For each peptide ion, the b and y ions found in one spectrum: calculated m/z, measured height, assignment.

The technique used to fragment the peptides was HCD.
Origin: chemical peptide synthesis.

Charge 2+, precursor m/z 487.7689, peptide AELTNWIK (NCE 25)
147.113 / 9 y1,
201.087 / 69 b2,
260.197 / 6 y2,
314.171 / 6 b3,
331.187 / 1 y5²⁺,
387.729 / 10 y6²⁺,
415.219 / 2 b4,
446.276 / 4 y3,
452.250 / 1 y7²⁺,
529.262 / 1 b5,
560.319 / 13 y4,
661.367 / 49 y5,
715.341 / 1 b6,
774.451 / 100 y6,
828.425 / 1 b7,
903.493 / 6 y7

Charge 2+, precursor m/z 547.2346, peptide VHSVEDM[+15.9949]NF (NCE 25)
166.086 / 82 y1,
237.135 / 28 b2,
280.129 / 49 y2,
324.167 / 8 b3,
334.156 / 9 b6²⁺,
407.674 / 48 b7²⁺,
423.235 / 17 b4,
427.165 / 9 y3,
464.695 / 18 b8²⁺,
542.192 / 8 y4,
552.278 / 43 b5,
667.305 / 58 b6,
814.340 / 100 b7,
928.383 / 92 b8

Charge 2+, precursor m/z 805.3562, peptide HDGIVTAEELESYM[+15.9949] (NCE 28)
166.053 / 100 y1,
329.117 / 20 y2,
416.149 / 12 y3,
423.199 / 4 b4,
476.722 / 3 b9²⁺,
522.267 / 10 b5,
533.264 / 3 b10²⁺,
623.315 / 3 b6,
694.352 / 3 b7,
823.394 / 5 b8,
952.437 / 11 b9,
1065.521 / 8 b10,
1194.564 / 13 b11,
1281.596 / 6 b12

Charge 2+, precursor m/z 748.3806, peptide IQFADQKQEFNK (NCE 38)
147.113 / 19 y1,
242.150 / 100 b2,
261.156 / 32 y2,
389.218 / 16 b3,
397.214 / 1 y6²⁺,
408.224 / 19 y3,
460.255 / 3 b4,
461.243 / 1 y7²⁺,
518.757 / 2 y8²⁺,
537.267 / 19 y4,
554.275 / 6 y9²⁺,
575.282 / 2 b5,
627.809 / 4 y10²⁺,
665.325 / 20 y5,
703.341 / 2 b6,
793.420 / 17 y6,
921.479 / 10 y7,
1036.506 / 12 y8,
1088.537 / 2 b9,
1107.543 / 15 y9,
1254.611 / 16 y10

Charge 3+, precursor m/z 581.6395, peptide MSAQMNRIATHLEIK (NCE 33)
147.113 / 28 y1,
219.080 / 14 b2,
260.197 / 20 y2,
320.195 / 3 y5²⁺,
389.239 / 12 y3,
406.237 / 3 y7²⁺,
502.244 / 3 b9²⁺,
502.324 / 10 y4,
621.298 / 3 b11²⁺,
639.382 / 5 y5,
663.372 / 28 y11²⁺,
677.840 / 8 b12²⁺,
727.401 / 32 y12²⁺,
742.361 / 12 b13²⁺,
762.919 / 51 y13²⁺,
798.903 / 4 b14²⁺,
806.435 / 100 y14²⁺,
1104.529 / 4 b10

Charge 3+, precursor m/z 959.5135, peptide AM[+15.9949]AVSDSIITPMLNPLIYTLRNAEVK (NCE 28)
147.113 / 3 y1,
219.080 / 42 b2,
246.181 / 8 y2,
290.117 / 71 b3,
375.224 / 1 y3,
389.185 / 36 b4,
476.217 / 7 b5,
560.304 / 3 y5,
591.244 / 8 b6,
678.276 / 10 b7,
708.914 / 6 y12²⁺,
716.405 / 2 y6,
765.936 / 4 y13²⁺,
791.360 / 12 b8,
822.478 / 4 y14²⁺,
887.998 / 3 y15²⁺,
904.444 / 8 b9,
930.537 / 4 y8,
936.524 / 100 y16²⁺,
987.048 / 86 y17²⁺,
1005.492 / 5 b10,
1043.590 / 100 y18²⁺,
1093.600 / 11 y9,
1100.132 / 23 y19²⁺,
1143.648 / 21 y20²⁺,
1201.162 / 18 y21²⁺,
1206.684 / 4 y10,
1244.678 / 65 y22²⁺,
1294.212 / 12 y23²⁺,
1329.730 / 13 y24²⁺,
1416.821 / 14 y12,
1530.864 / 7 y13,
1643.948 / 2 y14,
1872.041 / 5 y16

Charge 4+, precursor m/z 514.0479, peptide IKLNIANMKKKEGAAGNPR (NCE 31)
136.589 / 1 y2²⁺,
175.119 / 2 y1,
193.611 / 1 y3²⁺,
235.160 / 1 b4²⁺,
242.186 / 14 b2,
257.640 / 2 y5²⁺,
272.172 / 7 y2,
291.702 / 1 b5²⁺,
293.159 / 1 y6²⁺,
321.670 / 1 y7²⁺,
327.221 / 1 b6²⁺,
355.270 / 4 b3,
385.891 / 1 y11³⁺,
386.215 / 3 y3,
429.571 / 2 y12³⁺,
443.236 / 16 y4,
450.238 / 7 y9²⁺,
467.586 / 3 y13³⁺,
469.313 / 3 b4,
471.287 / 1 b12³⁺,
490.294 / 1 b13³⁺,
491.265 / 7 y14³⁺,
528.959 / 12 y15³⁺,
537.652 / 1 b15³⁺,
566.974 / 28 y16³⁺,
578.333 / 10 y11²⁺,
582.397 / 3 b5,
585.310 / 4 y6,
594.673 / 1 b17³⁺,
604.668 / 100 y17³⁺,
641.905 / 1 b11²⁺,
642.332 / 16 y7,
643.854 / 7 y12²⁺,
647.367 / 44 y18³⁺,
653.434 / 1 b6,
700.875 / 14 y13²⁺,
706.426 / 1 b12²⁺,
736.394 / 24 y14²⁺,
767.477 / 1 b7,
770.456 / 1 b14²⁺,
771.374 / 8 y8,
792.936 / 11 y15²⁺,
849.957 / 8 y16²⁺,
898.518 / 1 b8,
899.469 / 5 y9,
906.499 / 2 y17²⁺,
1027.564 / 2 y10,
1155.659 / 1 y11

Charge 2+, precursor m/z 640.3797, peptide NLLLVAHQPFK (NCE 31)
147.113 / 9 y1,
228.134 / 89 b2,
294.181 / 7 y2,
328.679 / 1 y5²⁺,
341.218 / 100 b3,
364.198 / 2 y6²⁺,
391.234 / 40 y3,
413.732 / 8 y7²⁺,
445.266 / 1 b8²⁺,
454.302 / 20 b4,
470.274 / 13 y8²⁺,
519.293 / 12 y4,
526.816 / 31 y9²⁺,
553.371 / 6 b5,
583.358 / 6 y10²⁺,
624.408 / 3 b6,
656.352 / 23 y5,
727.389 / 53 y6,
761.467 / 5 b7,
826.457 / 70 y7,
889.525 / 10 b8,
939.541 / 76 y8,
986.578 / 1 b9,
1052.625 / 43 y9,
1133.647 / 3 b10

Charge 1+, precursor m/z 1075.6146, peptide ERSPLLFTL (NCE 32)
286.151 / 27 b2,
373.183 / 47 b3,
583.320 / 19 b5,
696.404 / 15 b6,
703.439 / 14 y6,
843.472 / 24 b7,
944.520 / 25 b8,
946.572 / 100 y8

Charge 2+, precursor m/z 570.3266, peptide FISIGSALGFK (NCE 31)
147.113 / 10 y1,
261.160 / 26 b2,
268.166 / 4 y5²⁺,
348.192 / 10 b3,
351.203 / 7 y3,
464.287 / 4 y4,
622.356 / 5 y6,
679.377 / 39 y7,
792.461 / 10 y8,
879.493 / 100 y9,
992.578 / 4 y10

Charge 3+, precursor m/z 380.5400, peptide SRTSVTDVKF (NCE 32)
166.086 / 48 y1,
244.140 / 15 b2,
294.181 / 53 y2,
316.672 / 3 b6²⁺,
345.188 / 11 b3,
393.250 / 23 y3,
432.220 / 100 b4,
508.277 / 15 y4,
531.289 / 39 b5,
609.324 / 13 y5,
747.363 / 5 b7

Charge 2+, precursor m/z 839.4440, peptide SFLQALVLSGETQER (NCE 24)
175.119 / 3 y1,
235.108 / 16 b2,
304.162 / 4 y2,
348.192 / 12 b3,
432.220 / 5 y3,
476.250 / 9 b4,
533.268 / 12 y4,
547.287 / 27 b5,
566.304 / 1 y10²⁺,
660.372 / 30 b6,
662.310 / 9 y5,
665.852 / 6 y12²⁺,
719.332 / 67 y6,
722.394 / 6 y13²⁺,
759.440 / 31 b7,
806.364 / 84 y7,
872.524 / 14 b8,
919.448 / 100 y8,
959.556 / 8 b9,
1016.578 / 1 b10,
1018.516 / 70 y9,
1131.600 / 40 y10,
1145.620 / 2 b11,
1202.638 / 30 y11,
1246.668 / 1 b12,
1330.696 / 9 y12,
1374.726 / 1 b13,
1443.780 / 1 y13,
1503.769 / 1 b14

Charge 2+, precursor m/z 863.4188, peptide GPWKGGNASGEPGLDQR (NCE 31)
155.081 / 28 b2,
175.119 / 8 y1,
303.178 / 100 y2,
341.161 / 38 b3,
418.204 / 6 y3,
469.256 / 13 b4,
526.277 / 10 b5,
583.299 / 5 b6,
588.310 / 3 y5,
685.363 / 76 y6,
693.342 / 51 y14²⁺,
697.342 / 4 b7,
768.379 / 9 b8,
786.382 / 10 y15²⁺,
814.405 / 4 y7,
834.908 / 7 y16²⁺,
855.411 / 21 b9,
871.427 / 19 y8,
912.432 / 1 b10,
958.459 / 30 y9,
1029.496 / 18 y10,
1041.475 / 25 b11,
1143.539 / 12 y11,
1200.560 / 22 y12,
1257.582 / 100 y13,
1385.677 / 14 y14,
1423.660 / 16 b15,
1571.756 / 4 y15

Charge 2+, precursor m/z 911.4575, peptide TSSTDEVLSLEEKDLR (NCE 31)
175.119 / 24 y1,
189.087 / 15 b2,
288.203 / 37 y2,
492.194 / 7 b5,
531.325 / 10 y4,
621.236 / 16 b6,
660.367 / 7 y5,
720.305 / 17 b7,
773.902 / 16 y13²⁺,
789.410 / 27 y6,
817.418 / 25 y14²⁺,
860.934 / 16 y15²⁺,
989.526 / 93 y8,
1102.610 / 100 y9,
1201.679 / 37 y10,
1330.721 / 16 y11,
1445.748 / 9 y12